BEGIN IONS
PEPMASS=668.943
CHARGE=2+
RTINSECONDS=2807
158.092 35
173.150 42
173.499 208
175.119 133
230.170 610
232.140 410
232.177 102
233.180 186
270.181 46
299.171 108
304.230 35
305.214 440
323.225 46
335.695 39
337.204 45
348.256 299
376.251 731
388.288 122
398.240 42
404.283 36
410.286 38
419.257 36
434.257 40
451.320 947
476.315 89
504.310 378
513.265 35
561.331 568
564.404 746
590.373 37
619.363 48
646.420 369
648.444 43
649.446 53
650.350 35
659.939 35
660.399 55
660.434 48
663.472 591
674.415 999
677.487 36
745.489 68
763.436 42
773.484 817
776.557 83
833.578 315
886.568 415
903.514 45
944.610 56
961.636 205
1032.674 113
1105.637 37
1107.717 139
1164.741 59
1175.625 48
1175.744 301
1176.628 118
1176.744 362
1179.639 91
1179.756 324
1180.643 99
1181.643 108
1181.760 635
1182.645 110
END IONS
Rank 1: (+304.21)-AQGIVLK(+304.21)
Certainty: almost certain, 99%
Also possible: none found
Chemical formula: C49[13C]14H111N11[15N]4O15
Calculated monoisotopic mass: 1335.8735 Da
Share of listed intensity explained: 62%
From protein: Actin-related protein 2/3 complex subunit 5-like protein (Arpc5l, A1L108)
Protein positions: 77-83
Organism: Rattus norvegicus
Order not shown by the fragments: none
Fragment ions: 270.181 [GIV internal], 299.171 [QGI internal], 305.214 [tag ion], 348.256 [a1], 376.251 [b1], 398.240 [QGIV internal], 451.320 [y1], 476.315 [a2], 504.310 [b2], 561.331 [b3], 564.404 [y2], 646.420 [a4], 659.939 [parent-H2O 2+], 660.434 [parent-NH3 2+], 663.472 [y3], 674.415 [b4], 745.489 [a5], 773.484 [b5], 776.557 [y4], 833.578 [y5], 886.568 [b6], 944.610 [y6-NH3], 961.636 [y6]

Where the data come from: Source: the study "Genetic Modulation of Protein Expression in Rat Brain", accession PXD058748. Organism of origin: Rattus norvegicus. Recorded for this sample: material: whole brain. Enzyme: trypsin. Precursors were fragmented using HCD; instrument: Orbitrap Fusion.